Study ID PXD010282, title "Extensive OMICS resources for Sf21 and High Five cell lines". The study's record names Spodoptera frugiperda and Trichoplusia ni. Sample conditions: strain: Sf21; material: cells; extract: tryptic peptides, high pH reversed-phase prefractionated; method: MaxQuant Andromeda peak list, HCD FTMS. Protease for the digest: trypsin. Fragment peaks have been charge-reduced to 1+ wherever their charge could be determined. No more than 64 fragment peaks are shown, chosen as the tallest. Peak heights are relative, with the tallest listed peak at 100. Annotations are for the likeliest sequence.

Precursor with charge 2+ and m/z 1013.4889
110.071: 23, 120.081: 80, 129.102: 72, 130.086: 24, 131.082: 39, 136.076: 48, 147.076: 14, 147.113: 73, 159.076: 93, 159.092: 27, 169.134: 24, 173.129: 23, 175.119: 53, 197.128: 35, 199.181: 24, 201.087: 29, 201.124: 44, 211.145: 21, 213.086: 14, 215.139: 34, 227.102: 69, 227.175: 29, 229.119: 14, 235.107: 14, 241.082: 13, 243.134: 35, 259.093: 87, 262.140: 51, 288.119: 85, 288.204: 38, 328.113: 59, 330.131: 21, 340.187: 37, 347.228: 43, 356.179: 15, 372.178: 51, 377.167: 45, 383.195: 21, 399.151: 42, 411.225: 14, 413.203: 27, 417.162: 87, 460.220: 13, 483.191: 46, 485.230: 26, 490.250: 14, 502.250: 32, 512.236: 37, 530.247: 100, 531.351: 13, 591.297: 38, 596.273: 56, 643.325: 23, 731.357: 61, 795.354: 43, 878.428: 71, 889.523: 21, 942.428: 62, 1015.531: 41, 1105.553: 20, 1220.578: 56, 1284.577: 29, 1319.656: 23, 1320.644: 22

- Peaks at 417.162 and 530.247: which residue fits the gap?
  They sit 113.085 apart, and that matches leucine or isoleucine (L/I) (residue mass 113.084).

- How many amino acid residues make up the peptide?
  Number of residues: 18.

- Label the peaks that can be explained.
  b(5)+ 530.25; b(2)+ 159.08; b(4)+ 417.16; b(3)+ 288.12; imm(F) 120.08; y(1)+ 147.11; y(1)-H2O+ 129.10; y(8)-CH4SO+ 878.43; y(8)+ 942.43; y(7)-CH4SO+ 731.36; y(11)-CH4SO+ 1220.58; y(2)+ 262.14; internal EEL 372.18; y(3)+ 377.17; y(7)+ 795.35; b(4)-H2O+ 399.15; a(2)+ 131.08; y(5)+ 591.30; b(5)-H2O+ 512.24; a(5)+ 502.25; y(11)+ 1284.58; y(1)-NH3+ 130.09; b(6)+ 643.33; y(12)-CH4SO+ 1319.66; internal AEE 330.13; y(10)-CH4SO+ 1105.55; y(4)+ 490.25

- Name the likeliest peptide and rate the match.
  SAEELLVDNIFGM(+15.99)TLDDK, probability 99%

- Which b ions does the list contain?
  b2, b3, b4, b5 and b6.